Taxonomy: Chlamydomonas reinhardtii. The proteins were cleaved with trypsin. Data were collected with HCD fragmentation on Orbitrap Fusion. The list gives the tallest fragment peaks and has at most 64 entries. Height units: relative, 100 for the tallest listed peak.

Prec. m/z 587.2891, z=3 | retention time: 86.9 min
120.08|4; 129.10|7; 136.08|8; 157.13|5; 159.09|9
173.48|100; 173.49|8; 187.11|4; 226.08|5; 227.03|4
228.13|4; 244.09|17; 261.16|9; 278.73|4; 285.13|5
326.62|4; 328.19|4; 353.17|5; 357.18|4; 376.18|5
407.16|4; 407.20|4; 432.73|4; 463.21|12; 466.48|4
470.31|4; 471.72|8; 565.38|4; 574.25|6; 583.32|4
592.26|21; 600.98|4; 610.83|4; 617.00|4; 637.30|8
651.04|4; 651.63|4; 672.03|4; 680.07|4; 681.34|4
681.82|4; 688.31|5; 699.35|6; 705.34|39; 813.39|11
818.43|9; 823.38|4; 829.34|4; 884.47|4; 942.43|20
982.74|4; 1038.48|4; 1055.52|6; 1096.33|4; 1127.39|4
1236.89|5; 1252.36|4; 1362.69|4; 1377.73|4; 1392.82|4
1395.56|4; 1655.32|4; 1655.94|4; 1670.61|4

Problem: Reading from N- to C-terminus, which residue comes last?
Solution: Lysine, K.

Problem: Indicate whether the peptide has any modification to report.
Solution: No, none to report.

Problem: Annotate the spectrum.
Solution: imm. F (120.08); y1-H2O (129.10); y2 (261.16); b2 (285.13); y6²⁺ (353.17); int. LNE (357.18); y3 (376.18); b7²⁺ (407.20); y4 (463.21); b8²⁺ (471.72); y5-H2O (574.25); y5 (592.26); b6-H2O (681.34); y6-NH3 (688.31); b6 (699.35); y6 (705.34); b7 (813.39); y7 (818.43); b8 (942.43); b9-NH3 (1038.48); b9 (1055.52)

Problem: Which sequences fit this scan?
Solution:
1. FHTEALNELLESDNK [almost certain]

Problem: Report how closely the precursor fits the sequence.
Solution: Using the theoretical m/z of 587.2881, one obtains an error of +1.7 ppm.

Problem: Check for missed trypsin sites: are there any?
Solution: Zero missed sites.

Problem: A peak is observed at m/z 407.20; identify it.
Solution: Ion b7²⁺ is the peak at m/z 407.20: the first 7 residues (FHTEALN), charge 2+.

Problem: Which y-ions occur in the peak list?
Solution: y2, y3, y4, y5, y6 and y7.